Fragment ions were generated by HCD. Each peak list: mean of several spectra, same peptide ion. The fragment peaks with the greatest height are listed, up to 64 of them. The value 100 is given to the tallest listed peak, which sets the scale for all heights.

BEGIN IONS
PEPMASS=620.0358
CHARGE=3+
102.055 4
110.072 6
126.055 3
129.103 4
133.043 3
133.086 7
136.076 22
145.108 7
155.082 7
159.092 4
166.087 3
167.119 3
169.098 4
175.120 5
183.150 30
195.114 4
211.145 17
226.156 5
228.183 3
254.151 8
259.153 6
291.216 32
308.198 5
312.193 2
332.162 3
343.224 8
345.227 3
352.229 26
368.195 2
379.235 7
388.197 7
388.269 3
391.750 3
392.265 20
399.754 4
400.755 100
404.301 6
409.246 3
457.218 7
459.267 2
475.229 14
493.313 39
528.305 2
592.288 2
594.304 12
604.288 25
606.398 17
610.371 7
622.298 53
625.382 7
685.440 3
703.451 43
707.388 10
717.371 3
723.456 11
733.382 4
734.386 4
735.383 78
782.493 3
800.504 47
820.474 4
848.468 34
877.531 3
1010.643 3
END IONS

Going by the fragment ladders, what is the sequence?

The neutral mass calculated from the precursor m/z 620.0358 and charge 3+ is 1857.086 Da.

In the y series, reading runs from the C-terminus and begins at water plus a proton (19.018):
y1 291.216: +272.198 = K(+144.10)
y2 392.265: +101.049 = T
y3 493.313: +101.048 = T
y4 606.398: +113.085 = L/I
y5 703.451: +97.053 = P
y6 800.504: +97.053 = P
y8 1010.643: +210.139 = a mass that would fit L/I + P
From: last y ion; to: whole peptide (MH+); difference: 847.45 = a gap, not read here

For the b series, read from the N-terminus and start from a proton (1.007):
b1 259.153: +258.146 = N with the terminal +144.10
b2 388.197: +129.044 = E
b3 475.229: +87.032 = S
b4 622.298: +147.069 = F
b5 735.383: +113.085 = L/I
b6 848.468: +113.085 = L/I

So far the sequence reads [iTRAQ4plex]-NESFLL<gap 210.139>PPLTTK[iTRAQ4plex], with masses in place of the unread parts. Any L could be I.

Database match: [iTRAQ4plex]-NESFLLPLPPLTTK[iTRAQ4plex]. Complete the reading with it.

PL weighs 210.137, for the gap of 210.139.
Its calculated mass is 1857.086 Da, and the precursor gives 1857.086.

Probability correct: 0.99
Fragment annotation: 291.216 is y1, 392.265 is y2, 493.313 is y3, 606.398 is y4, 703.451 is y5, 352.229 is y5++, 800.504 is y6, 400.755 is y6++, 1010.643 is y8, 259.153 is b1, 388.197 is b2, 475.229 is b3, 622.298 is b4, 735.383 is b5, 848.468 is b6, 685.440 is y5-H2O, 343.224 is y5-H2O++, 782.493 is y6-H2O, 391.750 is y6-H2O++, 457.218 is b3-H2O, 604.288 is b4-H2O, 717.371 is b5-H2O, 594.304 is a4, 707.388 is a5, 820.474 is a6, 167.119 is internal PP-CO, 183.150 is internal LP-CO, 195.114 is internal PP, 211.145 is internal LP, 308.198 is internal PLP, 312.193 is internal PLT, 409.246 is internal PPLT, 102.055 is imm(E), 145.108 is intact tag